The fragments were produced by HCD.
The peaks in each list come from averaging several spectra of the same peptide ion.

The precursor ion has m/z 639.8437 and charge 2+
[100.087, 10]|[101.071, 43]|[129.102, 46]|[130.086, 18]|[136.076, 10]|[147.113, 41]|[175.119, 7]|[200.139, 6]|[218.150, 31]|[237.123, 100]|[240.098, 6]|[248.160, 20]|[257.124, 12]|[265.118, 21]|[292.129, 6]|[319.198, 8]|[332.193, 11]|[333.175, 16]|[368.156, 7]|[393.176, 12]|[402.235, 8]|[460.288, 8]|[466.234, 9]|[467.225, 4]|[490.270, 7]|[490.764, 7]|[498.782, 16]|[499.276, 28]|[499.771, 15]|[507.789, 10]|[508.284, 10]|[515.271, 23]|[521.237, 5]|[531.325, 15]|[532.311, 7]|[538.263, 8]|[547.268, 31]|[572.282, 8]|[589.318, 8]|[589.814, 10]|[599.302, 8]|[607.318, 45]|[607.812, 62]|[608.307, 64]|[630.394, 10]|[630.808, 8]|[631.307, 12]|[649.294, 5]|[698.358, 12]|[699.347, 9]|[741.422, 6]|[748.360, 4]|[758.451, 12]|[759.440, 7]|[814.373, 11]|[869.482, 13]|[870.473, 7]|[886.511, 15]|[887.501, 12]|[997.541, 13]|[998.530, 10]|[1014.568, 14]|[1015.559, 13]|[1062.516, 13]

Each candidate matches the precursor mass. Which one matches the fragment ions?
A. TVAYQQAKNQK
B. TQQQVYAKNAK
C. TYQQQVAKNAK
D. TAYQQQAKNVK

It's C: TYQQQVAKNAK. b and y ions matched: 2 for A, 7 for B, 16 for C and 2 for D.

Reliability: confident
Fragment ions:
147.113	y1
218.150	y2
332.193	y3
460.288	y4
531.325	y5
630.394	y6
758.451	y7
886.511	y8
1014.568	y9
507.789	y9^2
589.318	y10^2
265.118	b2
393.176	b3
521.237	b4
649.294	b5
748.360	b6
129.102	y1-H2O
130.086	y1-NH3
200.139	y2-H2O
741.422	y7-NH3
869.482	y8-NH3
997.541	y9-NH3
499.276	y9-NH3^2
237.123	a2
257.124	internal-QQ
292.129	internal-YQ
101.071	immonium Q
136.076	immonium Y
499.771	y9-NH3^2+i
508.284	y9^2+i
589.814	y10^2+i
870.473	y8-NH3+i
887.501	y8+i
998.530	y9-NH3+i
1015.559	y9+i